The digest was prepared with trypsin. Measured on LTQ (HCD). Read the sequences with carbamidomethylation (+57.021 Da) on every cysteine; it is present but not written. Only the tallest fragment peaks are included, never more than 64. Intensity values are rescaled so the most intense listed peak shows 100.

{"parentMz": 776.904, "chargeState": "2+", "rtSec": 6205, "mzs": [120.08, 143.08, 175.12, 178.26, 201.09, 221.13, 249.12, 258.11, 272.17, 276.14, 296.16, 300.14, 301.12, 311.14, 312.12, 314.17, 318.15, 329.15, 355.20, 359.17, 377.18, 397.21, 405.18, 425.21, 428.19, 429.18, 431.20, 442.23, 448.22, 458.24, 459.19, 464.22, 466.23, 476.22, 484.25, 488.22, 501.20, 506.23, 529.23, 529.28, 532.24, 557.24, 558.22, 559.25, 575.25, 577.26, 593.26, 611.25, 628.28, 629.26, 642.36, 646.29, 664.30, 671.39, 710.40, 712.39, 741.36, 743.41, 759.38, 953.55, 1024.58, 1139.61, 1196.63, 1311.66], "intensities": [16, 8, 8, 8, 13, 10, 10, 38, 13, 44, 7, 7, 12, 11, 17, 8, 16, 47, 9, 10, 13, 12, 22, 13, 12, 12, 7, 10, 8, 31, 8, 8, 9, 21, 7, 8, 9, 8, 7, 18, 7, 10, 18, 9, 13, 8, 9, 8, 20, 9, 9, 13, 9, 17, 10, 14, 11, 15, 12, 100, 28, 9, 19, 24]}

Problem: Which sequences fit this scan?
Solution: AAVDGDAPLTLAPGER
Conf.: firm

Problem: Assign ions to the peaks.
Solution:
953.55  y9
458.24  y4
1024.58  y10
1311.66  y13
1196.63  y12
529.28  y5
743.41  y7
397.21  internal DAPL
642.36  y6
1139.61  y11
175.12  y1
143.08  b2
529.23  b6

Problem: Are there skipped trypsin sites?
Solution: No.

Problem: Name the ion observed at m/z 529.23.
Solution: Peak at m/z 529.23, assigned b6: the first 6 residues (AAVDGD), charge 1+.

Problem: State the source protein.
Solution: Deoxyuridine 5'-triphosphate nucleotidohydrolase (dut, Q2KDD4), residues 39 to 54.

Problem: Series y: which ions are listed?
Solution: y1, y4, y5, y6, y7, y9, y10, y11, y12 and y13.